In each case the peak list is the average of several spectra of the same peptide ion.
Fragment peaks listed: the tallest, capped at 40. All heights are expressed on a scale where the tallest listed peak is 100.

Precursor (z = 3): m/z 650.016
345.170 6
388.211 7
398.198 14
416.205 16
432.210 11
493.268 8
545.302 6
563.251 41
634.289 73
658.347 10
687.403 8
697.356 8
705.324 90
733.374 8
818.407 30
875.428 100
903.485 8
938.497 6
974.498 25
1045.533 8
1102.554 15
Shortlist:
#1 GSTVAIFGLGAVGLAAMEGAR, probability 99%
Chemical formula: C85H142N24O26S | Calculated mass: 1947.0248 Da | Species: Zea mays | Order not shown by the fragments: G1-V4, I6-G8, E18-R21
Fragment matches: 345.170 is b4+; 388.211 is a5+; 398.198 is b5-H2O+; 416.205 is b5+; 432.210 is y4+; 563.251 is y5+; 634.289 is y6+; 658.347 is b7-H2O+; 705.324 is y7+; 733.374 is b8+; 818.407 is y8+; 875.428 is y9+; 903.485 is b10+; 974.498 is b11+; 1045.533 is y11+; 1102.554 is y12+

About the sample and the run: Species of origin: Zea mays. The spectra were recorded with CID fragmentation.